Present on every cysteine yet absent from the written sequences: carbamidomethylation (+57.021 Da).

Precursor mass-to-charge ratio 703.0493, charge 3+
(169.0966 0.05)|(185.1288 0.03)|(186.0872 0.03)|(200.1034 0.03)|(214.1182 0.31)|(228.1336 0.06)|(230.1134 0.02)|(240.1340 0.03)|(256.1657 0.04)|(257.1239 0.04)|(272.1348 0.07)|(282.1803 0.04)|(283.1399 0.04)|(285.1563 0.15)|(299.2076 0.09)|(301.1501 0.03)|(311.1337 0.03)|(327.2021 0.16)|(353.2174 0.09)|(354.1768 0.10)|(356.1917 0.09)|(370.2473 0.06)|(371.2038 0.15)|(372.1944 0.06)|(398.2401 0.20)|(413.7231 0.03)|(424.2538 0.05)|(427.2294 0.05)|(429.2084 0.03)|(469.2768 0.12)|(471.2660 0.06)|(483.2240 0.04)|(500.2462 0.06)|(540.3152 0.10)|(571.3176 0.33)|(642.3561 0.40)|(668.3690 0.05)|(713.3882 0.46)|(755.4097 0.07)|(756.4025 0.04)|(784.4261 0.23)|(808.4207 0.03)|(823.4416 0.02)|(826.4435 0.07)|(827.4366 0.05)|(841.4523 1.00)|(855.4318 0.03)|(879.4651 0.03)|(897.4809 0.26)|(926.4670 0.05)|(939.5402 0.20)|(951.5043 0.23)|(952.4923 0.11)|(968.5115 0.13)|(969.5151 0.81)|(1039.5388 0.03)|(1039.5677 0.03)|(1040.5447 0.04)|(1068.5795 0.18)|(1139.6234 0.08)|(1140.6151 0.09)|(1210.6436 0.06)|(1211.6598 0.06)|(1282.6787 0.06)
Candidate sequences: {"AAALAAAQSAAAAVQGAAATVVD(-h2o)R": "85%"}
Precursor error: +3.7 ppm; Matched intensity: 83%; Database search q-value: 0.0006; Taxon: Sordaria macrospora; Observed mass: 2106.126 Da; Order not fixed by the main ion series: T20-V21, D23-R24
Fragment assignments: 272.1348 y2+, 371.2038 y3+, 571.3176 y5+, 642.3561 y6+, 713.3882 y7+, 784.4261 y8+, 841.4523 y9+, 969.5151 y10+, 1068.5795 y11+, 1139.6234 y12+, 1210.6436 y13+, 214.1182 b3+, 327.2021 b4+, 398.2401 b5+, 469.2768 b6+, 540.3152 b7+, 668.3690 b8+, 755.4097 b9+, 826.4435 b10+, 897.4809 b11+, 968.5115 b12+, 1039.5388 b13+, 354.1768 y3-NH3+, 823.4416 y9-H2O+, 952.4923 y10-NH3+, 808.4207 b10-H2O+, 879.4651 b11-H2O+, 951.5043 b12-NH3+, 299.2076 a4+, 370.2473 a5+, 185.1288 internal AL, 186.0872 internal QG, 200.1034 internal AQ, 228.1336 internal VQ, 230.1134 internal SAA, 256.1657 internal AAL, 257.1239 internal QGA, 285.1563 internal VQG, 301.1501 internal SAAA, 356.1917 internal AVQG

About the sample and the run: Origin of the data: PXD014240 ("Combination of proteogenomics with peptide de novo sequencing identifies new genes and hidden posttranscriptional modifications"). In terms of species, the sample is from Sordaria macrospora. Sample conditions: strain: R19027 (wild type); genotype: wild type; genome: PRJNA391581; material: mycelium; time: 7 days; medium: BMM liquid medium; method: trypsin digestion, pH 8. The protease here was trypsin.